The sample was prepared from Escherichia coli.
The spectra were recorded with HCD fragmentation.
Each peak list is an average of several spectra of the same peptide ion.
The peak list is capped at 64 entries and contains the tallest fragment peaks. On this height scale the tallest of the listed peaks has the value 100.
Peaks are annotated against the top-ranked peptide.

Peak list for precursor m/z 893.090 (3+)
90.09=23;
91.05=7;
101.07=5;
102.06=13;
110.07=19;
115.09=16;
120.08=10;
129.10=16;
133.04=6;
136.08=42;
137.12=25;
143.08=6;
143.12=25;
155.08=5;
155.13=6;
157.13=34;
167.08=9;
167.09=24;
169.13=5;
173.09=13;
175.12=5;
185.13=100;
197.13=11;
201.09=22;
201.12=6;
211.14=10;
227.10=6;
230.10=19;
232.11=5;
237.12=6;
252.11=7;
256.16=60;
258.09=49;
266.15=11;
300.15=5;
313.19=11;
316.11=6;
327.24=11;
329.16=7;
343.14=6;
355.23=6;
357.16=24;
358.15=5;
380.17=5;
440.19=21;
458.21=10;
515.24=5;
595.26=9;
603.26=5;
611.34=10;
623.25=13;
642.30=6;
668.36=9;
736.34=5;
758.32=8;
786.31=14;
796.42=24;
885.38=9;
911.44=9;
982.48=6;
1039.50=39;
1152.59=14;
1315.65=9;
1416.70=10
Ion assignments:
- y16++, 911.44
- b2, 185.13
- b3, 256.16
- b4, 355.23
- y1-H2O, 129.10
- a2, 157.13
- a4, 327.24
- int(VAE), 300.15
- int(AAVA), 313.19
- int(AED), 316.11
- int(PC(+57.02)V), 357.16
- int(GAGH(+57.02)), 380.17
- int(PC(+57.02)VT), 458.21
- E immonium, 102.06
- H immonium, 110.07
- C(cam) immonium, 133.04
- Y immonium, 136.08
Best hit: IAAVAEDGEPC(+57.02)VTYIGAD(+57.02)GAGH(+57.02)YVK (40%)